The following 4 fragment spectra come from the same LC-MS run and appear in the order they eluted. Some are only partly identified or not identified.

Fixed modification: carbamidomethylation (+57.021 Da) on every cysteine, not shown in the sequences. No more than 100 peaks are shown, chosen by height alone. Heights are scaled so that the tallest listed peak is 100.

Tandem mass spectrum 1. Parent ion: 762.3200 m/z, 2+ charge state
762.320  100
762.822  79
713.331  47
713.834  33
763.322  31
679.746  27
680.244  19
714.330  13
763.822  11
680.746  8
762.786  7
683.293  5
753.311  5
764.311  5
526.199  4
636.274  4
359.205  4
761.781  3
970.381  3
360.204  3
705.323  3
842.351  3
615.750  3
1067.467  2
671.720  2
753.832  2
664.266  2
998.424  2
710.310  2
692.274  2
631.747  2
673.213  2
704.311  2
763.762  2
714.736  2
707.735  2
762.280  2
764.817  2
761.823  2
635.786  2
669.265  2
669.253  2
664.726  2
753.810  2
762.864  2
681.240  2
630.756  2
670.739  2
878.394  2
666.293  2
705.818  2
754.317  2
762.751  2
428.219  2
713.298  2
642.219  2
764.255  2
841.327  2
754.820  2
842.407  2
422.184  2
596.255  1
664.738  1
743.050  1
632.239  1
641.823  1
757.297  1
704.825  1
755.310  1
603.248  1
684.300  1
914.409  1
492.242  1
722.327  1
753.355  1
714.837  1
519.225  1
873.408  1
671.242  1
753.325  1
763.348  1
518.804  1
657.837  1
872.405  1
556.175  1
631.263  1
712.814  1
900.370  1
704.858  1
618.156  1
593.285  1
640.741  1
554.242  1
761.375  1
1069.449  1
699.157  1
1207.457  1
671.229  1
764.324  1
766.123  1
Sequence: [Gln->pyro-Glu]-QQADKESEVS[Phospho]PSR
Reliability: 0.98
Fragment annotation: 762.320 precursor^2+, 762.822 precursor^2+ M+1, 713.331 precursor-H3PO4^2+, 713.834 precursor-H3PO4^2+ M+1, 763.322 precursor^2+ M+2, 714.330 precursor-H3PO4^2+ M+2, 763.822 precursor^2+ M+3, 683.293 b6, 753.311 precursor-H2O^2+, 526.199 y4, 359.205 y3, 970.381 y8, 1067.467 b10-H3PO4, 998.424 b9, 631.747 b11^2+, 753.810 precursor-H2O^2+ M+1, 754.317 precursor-H2O^2+ M+2, 428.219 y4-H3PO4, 841.327 y7, 754.820 precursor-H2O^2+ M+3, 684.300 b6 M+1, 714.837 precursor-H3PO4^2+ M+3, 873.408 y8-H3PO4 M+1, 872.405 y8-H3PO4

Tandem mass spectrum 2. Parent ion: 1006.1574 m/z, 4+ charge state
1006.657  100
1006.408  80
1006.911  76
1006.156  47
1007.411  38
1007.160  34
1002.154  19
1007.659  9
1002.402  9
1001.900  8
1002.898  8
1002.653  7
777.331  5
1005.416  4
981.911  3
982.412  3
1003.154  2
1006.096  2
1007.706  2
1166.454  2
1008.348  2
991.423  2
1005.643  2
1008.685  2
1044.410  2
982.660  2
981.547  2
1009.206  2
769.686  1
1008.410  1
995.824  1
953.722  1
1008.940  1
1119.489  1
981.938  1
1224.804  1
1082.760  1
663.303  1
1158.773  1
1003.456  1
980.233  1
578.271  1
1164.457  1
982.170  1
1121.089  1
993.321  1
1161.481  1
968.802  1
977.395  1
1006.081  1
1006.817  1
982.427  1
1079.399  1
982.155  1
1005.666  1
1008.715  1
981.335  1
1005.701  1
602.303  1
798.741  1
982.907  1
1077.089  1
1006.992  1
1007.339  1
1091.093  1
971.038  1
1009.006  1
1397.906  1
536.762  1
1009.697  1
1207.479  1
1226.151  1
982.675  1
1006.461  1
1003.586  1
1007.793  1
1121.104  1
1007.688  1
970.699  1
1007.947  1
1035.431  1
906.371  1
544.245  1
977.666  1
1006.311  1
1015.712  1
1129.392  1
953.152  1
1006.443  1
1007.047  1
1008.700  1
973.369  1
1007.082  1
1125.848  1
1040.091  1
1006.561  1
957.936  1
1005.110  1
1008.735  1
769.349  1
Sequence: QGEDLAHVQHPTGAGPHAQEEDS[Phospho]QEEEEEDEEAASR
Reliability: 0.80
Alternative assignments: QGEDLAHVQHPT[Phospho]GAGPHAQEEDSQEEEEEDEEAASR, 0.10
Same sequence; the site is what is uncertain.
Fragment annotation (best match): 1006.408 precursor^4+ M+1, 1006.156 precursor^4+, 1002.154 precursor-NH3^4+ M+1, 1002.402 precursor-NH3^4+ M+2, 1001.900 precursor-NH3^4+, 1002.653 precursor-NH3^4+ M+3, 777.331 y7, 578.271 b17^3+, 1164.457 y10, 981.335 y16^2+, 1091.093 y29^3+, 906.371 y8, 957.936 b19-NH3^2+

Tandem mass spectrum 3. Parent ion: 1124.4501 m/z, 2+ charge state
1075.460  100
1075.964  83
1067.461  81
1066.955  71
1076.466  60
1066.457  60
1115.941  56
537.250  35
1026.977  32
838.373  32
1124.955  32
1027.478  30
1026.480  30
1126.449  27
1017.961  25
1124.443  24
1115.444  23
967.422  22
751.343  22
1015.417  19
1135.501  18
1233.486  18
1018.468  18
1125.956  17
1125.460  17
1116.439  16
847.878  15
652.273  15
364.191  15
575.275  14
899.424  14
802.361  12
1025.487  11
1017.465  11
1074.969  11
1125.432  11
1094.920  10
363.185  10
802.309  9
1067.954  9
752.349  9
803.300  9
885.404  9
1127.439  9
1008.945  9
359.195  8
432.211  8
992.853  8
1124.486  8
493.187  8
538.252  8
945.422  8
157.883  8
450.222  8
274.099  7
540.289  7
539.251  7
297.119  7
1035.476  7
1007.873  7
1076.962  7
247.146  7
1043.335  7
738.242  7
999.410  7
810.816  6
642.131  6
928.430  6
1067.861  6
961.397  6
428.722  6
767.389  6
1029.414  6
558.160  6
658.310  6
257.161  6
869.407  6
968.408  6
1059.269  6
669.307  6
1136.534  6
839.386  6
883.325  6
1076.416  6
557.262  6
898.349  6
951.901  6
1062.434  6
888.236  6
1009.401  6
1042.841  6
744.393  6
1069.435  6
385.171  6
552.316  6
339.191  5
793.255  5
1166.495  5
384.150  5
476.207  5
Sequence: ETKS[Phospho]FENVS[Phospho]VESVDSSSEK
Reliability: 0.95
Fragment annotation: 1075.460 precursor-H3PO4^2+, 1075.964 precursor-H3PO4^2+ M+1, 1076.466 precursor-H3PO4^2+ M+2, 1115.941 precursor-NH3^2+, 537.250 y5, 838.373 y8, 1124.443 precursor^2+, 1115.444 precursor-H2O^2+, 967.422 y9, 751.343 y7, 1015.417 b8, 1135.501 y11-H3PO4, 1233.486 y11, 1116.439 precursor-NH3^2+ M+1, 652.273 y6, 575.275 b5-H3PO4, 363.185 y3, 802.309 b6, 752.349 y7 M+1, 359.195 b3, 432.211 y4-H2O, 538.252 y5 M+1, 450.222 y4, 1076.962 precursor-H3PO4^2+ M+3, 558.160 int. S[Phospho]FEN, 898.349 b7-H2O, 1009.401 y17^2+

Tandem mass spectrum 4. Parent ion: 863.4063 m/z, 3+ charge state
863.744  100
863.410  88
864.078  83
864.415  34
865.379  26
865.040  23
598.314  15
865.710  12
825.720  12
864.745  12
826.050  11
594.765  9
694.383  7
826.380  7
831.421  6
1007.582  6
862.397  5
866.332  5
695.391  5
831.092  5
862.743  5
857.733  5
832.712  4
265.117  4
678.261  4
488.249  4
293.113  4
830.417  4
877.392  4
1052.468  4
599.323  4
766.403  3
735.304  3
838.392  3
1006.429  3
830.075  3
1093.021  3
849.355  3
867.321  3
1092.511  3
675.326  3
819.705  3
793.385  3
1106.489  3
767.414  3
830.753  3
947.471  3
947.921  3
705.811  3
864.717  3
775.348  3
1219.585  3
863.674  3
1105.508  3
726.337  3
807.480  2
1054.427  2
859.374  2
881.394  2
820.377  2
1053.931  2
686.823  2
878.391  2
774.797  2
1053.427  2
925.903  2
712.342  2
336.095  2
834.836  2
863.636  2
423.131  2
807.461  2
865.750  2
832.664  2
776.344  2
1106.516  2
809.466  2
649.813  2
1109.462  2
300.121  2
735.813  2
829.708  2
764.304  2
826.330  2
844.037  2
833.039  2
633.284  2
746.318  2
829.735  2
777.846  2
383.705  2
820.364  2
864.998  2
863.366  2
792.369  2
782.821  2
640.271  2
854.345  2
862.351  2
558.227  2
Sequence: REGS[Phospho]LEDPQTDSSVSLLPHLEAK
Reliability: 0.80
Alternative assignments: other, 0.20
Fragment annotation: 863.744 precursor^3+ M+1, 863.410 precursor^3+, 864.078 precursor^3+ M+2, 864.415 precursor^3+ M+3, 694.383 y6, 1007.582 y9, 695.391 y6 M+1, 857.733 precursor-NH3^3+, 867.321 b7, 947.921 b17^2+, 834.836 b15^2+, 807.461 y7, 826.330 b15-NH3^2+

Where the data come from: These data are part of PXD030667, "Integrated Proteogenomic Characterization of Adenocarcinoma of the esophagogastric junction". The sample was obtained from Homo sapiens. Proteogenomic study of adenocarcinoma of the esophagogastric junction (AEG), profiling the proteome and phosphoproteome of tumor tissues and paired normal adjacent tissues from 103 untreated patients. Tumor versus normal differences and proteomic subtypes of tumors were examined. Tissue ground in liquid nitrogen, Triton X-100 lysis, TCA precipitation, trypsin digestion; IMAC phosphopeptide enrichment for phosphoproteome; nanoElute nanoLC on 25 cm C18 column, timsTOF Pro in PASEF mode. The digestion used trypsin.